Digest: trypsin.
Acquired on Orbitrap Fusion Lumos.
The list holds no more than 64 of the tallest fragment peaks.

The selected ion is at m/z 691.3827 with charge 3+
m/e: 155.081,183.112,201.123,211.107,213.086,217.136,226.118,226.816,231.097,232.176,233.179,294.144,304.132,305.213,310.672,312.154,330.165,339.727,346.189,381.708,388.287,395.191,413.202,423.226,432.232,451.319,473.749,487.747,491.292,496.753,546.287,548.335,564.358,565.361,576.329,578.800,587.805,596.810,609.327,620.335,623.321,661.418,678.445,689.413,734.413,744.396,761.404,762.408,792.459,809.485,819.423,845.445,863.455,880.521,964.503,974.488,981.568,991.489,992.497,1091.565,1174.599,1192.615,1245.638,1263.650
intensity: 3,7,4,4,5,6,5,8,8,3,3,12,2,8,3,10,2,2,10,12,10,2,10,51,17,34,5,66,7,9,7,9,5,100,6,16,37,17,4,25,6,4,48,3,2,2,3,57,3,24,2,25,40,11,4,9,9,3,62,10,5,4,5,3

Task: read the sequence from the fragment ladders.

Converting the precursor at m/z 691.3827 (3+) to neutral mass gives 2071.126 Da.

y ladder from the C-terminus, baseline water + proton = 19.018:
y1 451.319: +432.301 = K(+304.21)
y2 565.361: +114.042 = N
y3 678.445: +113.084 = L/I
y4 809.485: +131.040 = M
y5 880.521: +71.036 = A
y6 981.568: +101.047 = T
Beyond the last y ion, up to the whole peptide (MH+): 1090.57 = an unresolved gap

b ladder (N-terminus first), start = proton (1.007):
b1 491.292: +490.285 = W with the terminal +304.21
b2 620.335: +129.043 = E
b4 762.408: +142.073 = a mass that would fit A + A
b5 863.455: +101.047 = T
b6 992.497: +129.042 = E
b7 1091.565: +99.068 = V
b8 1192.615: +101.050 = T
b9 1263.650: +71.035 = A

Together the steps give [+304.2071]-WE<gap 142.073>TEVTAMLNK[+304.2071], with each open stretch written as its mass. Read L as L or I.

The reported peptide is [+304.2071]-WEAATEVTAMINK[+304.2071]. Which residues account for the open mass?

Gap 142.073 -> AA (142.074)
Its calculated mass is 2071.127 Da, and the precursor gives 2071.126.

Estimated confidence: confident
Peak annotations: {"y1": 451.319, "y2": 565.361, "y3": 678.445, "y3 2+": 339.727, "y4": 809.485, "y5": 880.521, "y6": 981.568, "b1": 491.292, "b2": 620.335, "b4": 762.408, "b5": 863.455, "b6": 992.497, "b7": 1091.565, "b8": 1192.615, "b9": 1263.650, "y2-NH3": 548.335, "y3-NH3": 661.418, "y4-NH3": 792.459, "b4-H2O": 744.396, "b5-H2O": 845.445, "b6-H2O": 974.488, "b8-H2O": 1174.599, "b9-H2O": 1245.638, "a4": 734.413, "a6": 964.503, "int. VT-H2O": 183.112, "int. VT": 201.123, "int. TE-H2O": 213.086, "int. TE": 231.097, "int. TAM": 304.132, "int. TEV-H2O": 312.154, "int. TEV": 330.165, "cleaved tag": 305.213}